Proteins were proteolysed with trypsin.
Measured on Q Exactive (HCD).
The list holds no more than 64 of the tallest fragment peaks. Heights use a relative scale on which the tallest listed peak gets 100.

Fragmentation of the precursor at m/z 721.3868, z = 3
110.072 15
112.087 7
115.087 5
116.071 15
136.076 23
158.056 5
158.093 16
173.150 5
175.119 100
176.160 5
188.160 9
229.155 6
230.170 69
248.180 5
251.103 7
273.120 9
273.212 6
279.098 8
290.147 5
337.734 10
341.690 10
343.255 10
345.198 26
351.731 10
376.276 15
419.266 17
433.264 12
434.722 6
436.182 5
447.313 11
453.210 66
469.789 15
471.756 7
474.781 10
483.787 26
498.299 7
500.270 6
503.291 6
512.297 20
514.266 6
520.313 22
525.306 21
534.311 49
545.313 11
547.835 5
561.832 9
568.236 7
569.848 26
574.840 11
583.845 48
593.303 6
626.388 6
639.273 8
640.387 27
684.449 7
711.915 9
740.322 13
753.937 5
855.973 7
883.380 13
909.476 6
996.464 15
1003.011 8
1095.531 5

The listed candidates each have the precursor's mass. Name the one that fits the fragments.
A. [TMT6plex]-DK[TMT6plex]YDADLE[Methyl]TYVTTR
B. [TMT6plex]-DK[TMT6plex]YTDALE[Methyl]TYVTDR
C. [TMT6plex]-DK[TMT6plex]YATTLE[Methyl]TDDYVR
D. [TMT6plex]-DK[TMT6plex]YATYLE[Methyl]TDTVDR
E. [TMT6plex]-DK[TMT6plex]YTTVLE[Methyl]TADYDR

The answer is [TMT6plex]-DK[TMT6plex]YTTVLE[Methyl]TADYDR, option E.

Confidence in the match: 0.90
Fragment annotation: 175.119 [y1], 230.170 [tag ion], 453.210 [y3], 534.311 [b5++], 583.845 [b6++], 640.387 [b7++], 345.198 [b1], 483.787 [b4++], 136.076 [imm Y], 525.306 [b5-H2O++], 158.093 [y1-NH3], 996.464 [y8], 883.380 [y7], 740.322 [y6], 433.264 [b3++], 574.840 [b6-H2O++], 351.731 [b2++], 474.781 [b4-H2O++], 273.120 [y2-NH3], 711.915 [b8++], 279.098 [DY internal], 639.273 [y5], 112.087 [imm R-NH3], 251.103 [DY-CO internal], 684.449 [b2-H2O], 568.236 [y4], 909.476 [y13++], 436.182 [y3-NH3], 290.147 [y2], 1095.531 [y9]